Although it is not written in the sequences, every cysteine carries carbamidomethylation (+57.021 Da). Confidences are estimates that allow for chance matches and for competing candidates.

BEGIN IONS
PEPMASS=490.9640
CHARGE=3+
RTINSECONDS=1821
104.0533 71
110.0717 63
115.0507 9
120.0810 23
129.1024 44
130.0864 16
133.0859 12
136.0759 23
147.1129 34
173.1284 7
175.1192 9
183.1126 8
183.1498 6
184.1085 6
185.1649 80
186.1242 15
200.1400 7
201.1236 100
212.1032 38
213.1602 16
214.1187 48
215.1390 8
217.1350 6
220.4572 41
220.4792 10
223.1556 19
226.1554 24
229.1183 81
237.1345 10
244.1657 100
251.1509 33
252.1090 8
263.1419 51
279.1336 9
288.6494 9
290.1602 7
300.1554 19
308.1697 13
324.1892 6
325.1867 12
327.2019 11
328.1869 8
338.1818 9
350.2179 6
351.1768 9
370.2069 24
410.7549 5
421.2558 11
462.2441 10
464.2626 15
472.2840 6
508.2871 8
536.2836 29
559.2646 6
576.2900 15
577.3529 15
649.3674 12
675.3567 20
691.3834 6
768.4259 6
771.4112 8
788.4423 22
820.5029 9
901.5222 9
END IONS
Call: GGVLPNIHNVLLPK
Posterior probability: 0.99
Modified residues: none
Intensity explained: 35%
Backbone bonds with an ion: 7 of 13
From protein: Histone H2A (P40282)
Protein positions: 106-119
Protein's organism: Plasmodium falciparum
Specificity: one end was not made by the enzyme
Residues whose order the peaks leave open: P5-I7, N9-L12
Peak annotations: 147.11 y(1) | 244.17 y(2) | 820.50 y(7) | 410.75 y(7)++ | 115.05 b(2) | 214.12 b(3) | 327.20 b(4) | 788.44 b(8) | 129.10 y(1)-H2O | 130.09 y(1)-NH3 | 226.16 y(2)-H2O | 771.41 b(8)-NH3 | 186.12 a(3) | 325.19 int. LPN | 351.18 int. HNV | 462.24 int. PNIH | 464.26 int. IHNV | 576.29 int. PNIHN | 675.36 int. PNIHNV | 110.07 imm(H)

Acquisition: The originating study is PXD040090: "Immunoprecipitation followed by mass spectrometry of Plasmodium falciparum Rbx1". Species of origin: Plasmodium falciparum 3D7. Interaction partners of the Plasmodium falciparum RING-box protein Rbx1 were identified by Myc-Trap immunoprecipitation from parasites episomally expressing myc-tagged PfRbx1. Wild type D10 parasites processed the same way served as the control, with three experiments each. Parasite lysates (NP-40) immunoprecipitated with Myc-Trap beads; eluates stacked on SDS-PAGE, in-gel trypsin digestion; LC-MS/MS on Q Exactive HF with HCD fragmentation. Sample details: genotype: episomal PfRbx1-myc expression; treatment: Myc-Trap immunoprecipitation; extract: anti-Myc immunoprecipitate eluate. enzyme=trypsin. Setup: Q Exactive HF, HCD.